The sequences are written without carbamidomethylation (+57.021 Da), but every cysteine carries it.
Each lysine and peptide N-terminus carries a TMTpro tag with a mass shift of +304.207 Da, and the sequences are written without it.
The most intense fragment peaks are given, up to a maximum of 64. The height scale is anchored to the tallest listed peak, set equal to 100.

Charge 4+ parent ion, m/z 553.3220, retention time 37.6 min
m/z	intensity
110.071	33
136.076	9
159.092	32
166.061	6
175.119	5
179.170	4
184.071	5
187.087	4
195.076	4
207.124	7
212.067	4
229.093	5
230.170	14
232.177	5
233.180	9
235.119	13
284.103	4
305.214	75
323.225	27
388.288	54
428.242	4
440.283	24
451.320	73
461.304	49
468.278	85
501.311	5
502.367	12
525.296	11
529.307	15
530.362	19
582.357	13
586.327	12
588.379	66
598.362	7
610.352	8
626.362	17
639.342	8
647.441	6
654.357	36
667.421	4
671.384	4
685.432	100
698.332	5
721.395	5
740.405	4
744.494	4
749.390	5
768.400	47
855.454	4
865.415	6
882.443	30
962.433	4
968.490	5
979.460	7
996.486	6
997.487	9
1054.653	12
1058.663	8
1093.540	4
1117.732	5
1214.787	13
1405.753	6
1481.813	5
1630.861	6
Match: YWNNNPKPHK (prob. 99%)
PTMs: only the fixed ones
Elemental formula: C84[13C]21H159N21[15N]6O24
Theoretical neutral mass: 2209.2578 Da
Matched intensity: 67%
Bond coverage: 9 of 9
Protein: Immunoglobulin superfamily member 11 (Igsf11, Q5U2P2)
Residues the ladder does not order: none
Peak identities: [(110.071, "imm(H)"), (136.076, "imm(Y)"), (159.092, "imm(W)"), (207.124, "internal-PH-CO"), (229.093, "internal-NN"), (235.119, "internal-PH"), (305.214, "whole tag"), (440.283, "a(1)"), (451.320, "y(1)"), (468.278, "b(1)"), (502.367, "internal-PK-CO"), (530.362, "internal-PK"), (588.379, "y(2)"), (626.362, "a(2)"), (654.357, "b(2)"), (667.421, "y(3)-H2O"), (685.432, "y(3)"), (740.405, "a(3)"), (768.400, "b(3)"), (865.415, "b(4)-NH3"), (882.443, "b(4)"), (968.490, "a(5)"), (979.460, "b(5)-NH3"), (996.486, "b(5)"), (1093.540, "b(6)"), (1117.732, "y(4)"), (1214.787, "y(5)")]

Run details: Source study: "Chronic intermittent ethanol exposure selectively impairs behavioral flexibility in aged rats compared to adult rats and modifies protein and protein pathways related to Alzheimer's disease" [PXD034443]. The origin of the sample is Rattus norvegicus. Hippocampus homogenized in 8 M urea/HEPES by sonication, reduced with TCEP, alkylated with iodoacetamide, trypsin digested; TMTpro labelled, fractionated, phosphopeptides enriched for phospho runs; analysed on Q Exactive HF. The protease here was trypsin. Source instrument: Q Exactive HF.